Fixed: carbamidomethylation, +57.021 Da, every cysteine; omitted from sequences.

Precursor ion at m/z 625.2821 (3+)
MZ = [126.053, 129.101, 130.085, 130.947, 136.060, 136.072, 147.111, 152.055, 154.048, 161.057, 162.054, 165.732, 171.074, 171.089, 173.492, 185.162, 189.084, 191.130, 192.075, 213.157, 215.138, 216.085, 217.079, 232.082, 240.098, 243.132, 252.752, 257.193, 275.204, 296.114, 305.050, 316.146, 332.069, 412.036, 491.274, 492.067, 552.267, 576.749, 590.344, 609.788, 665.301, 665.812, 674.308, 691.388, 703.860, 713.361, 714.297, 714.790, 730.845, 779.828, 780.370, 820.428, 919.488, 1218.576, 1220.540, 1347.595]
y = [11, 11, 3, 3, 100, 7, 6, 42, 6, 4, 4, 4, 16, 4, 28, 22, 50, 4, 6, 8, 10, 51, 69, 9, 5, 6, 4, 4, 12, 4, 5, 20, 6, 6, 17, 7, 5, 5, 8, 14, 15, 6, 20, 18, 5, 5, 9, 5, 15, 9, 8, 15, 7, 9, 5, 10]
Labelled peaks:
| m/z | ion |
|---|---|
| 147.111 | y1 |
| 275.204 | y2 |
| 491.274 | y4 |
| 590.344 | y5 |
| 691.388 | y6 |
| 820.428 | y7 |
| 919.488 | y8 |
| 779.828 | y13^2 |
| 217.079 | b2 |
| 316.146 | b3 |
| 129.101 | y1-H2O |
| 130.085 | y1-NH3 |
| 257.193 | y2-H2O |
| 552.267 | y10-H3PO4^2 |
| 1218.576 | y11-H3PO4 |
| 609.788 | y11-H3PO4^2 |
| 1347.595 | y12-H3PO4 |
| 674.308 | y12-H3PO4^2 |
| 714.297 | y12-H2O^2 |
| 714.790 | y12-NH3^2 |
| 730.845 | y13-H3PO4^2 |
| 780.370 | y14-H3PO4^2 |
| 189.084 | a2 |
| 185.162 | int. VI-CO |
| 213.157 | int. VI |
| 215.138 | int. IE-CO |
| 243.132 | int. IE |
Call: SEVIEDS[Phospho]DVETVSEKK (confidence 0.99)
Mods: phosphorylation on S7 | Monoisotopic mass: 1872.8241 Da | Precursor error: +0.2 ppm | Share of listed intensity explained: 51% | Cleavages seen: 9 of 15 | Protein match: N-acetyltransferase ESCO2 (ESCO2, Q56NI9) | Residues: 238-253 | Neutral mass: 1872.824 Da | Order taken from the database: S1-E2, I4-D8, S13-E14

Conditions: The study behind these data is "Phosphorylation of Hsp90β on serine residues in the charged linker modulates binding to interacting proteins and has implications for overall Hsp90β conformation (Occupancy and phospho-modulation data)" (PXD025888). Species of origin: Homo sapiens. The mass spectrometer used for acquisition was Orbitrap Fusion.